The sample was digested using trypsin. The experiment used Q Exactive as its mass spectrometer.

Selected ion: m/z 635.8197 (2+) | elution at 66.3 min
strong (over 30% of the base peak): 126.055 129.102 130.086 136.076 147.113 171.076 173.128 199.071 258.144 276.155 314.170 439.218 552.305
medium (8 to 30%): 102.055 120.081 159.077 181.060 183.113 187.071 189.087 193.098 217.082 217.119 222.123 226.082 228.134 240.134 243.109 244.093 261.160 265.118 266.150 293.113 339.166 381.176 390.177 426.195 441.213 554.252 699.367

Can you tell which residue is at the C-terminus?
Lysine, i.e. K.

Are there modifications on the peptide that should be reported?
No, none.

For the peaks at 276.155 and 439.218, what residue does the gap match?
Observed 163.063, residue mass 163.063, matched to tyrosine (Y).

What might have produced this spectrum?
ESLNQFLYEK (prob. 99%)

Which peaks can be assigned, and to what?
  147.11 y1
  136.08 imm. Y
  129.10 y1-H2O
  439.22 y3
  258.14 y2-H2O
  130.09 y1-NH3
  199.07 b2-H2O
  276.16 y2
  552.31 y4
  228.13 internal LN
  120.08 imm. F
  102.06 a1
  699.37 y5
  554.25 b5-H2O
  243.11 internal NQ
  426.20 b4-H2O
  265.12 internal YE-CO
  261.16 internal FL
  293.11 internal YE
  189.09 a2
  390.18 internal NQF
  217.08 b2

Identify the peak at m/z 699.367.
That's y5 at m/z 699.367, in other words the last 5 residues (FLYEK), charge 1+.

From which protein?
Ribonuclease J (rnjB, A0A0B6APE1), residues 532 to 541.

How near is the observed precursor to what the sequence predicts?
m/z calculated: 635.8193. Resulting error: +0.6 ppm.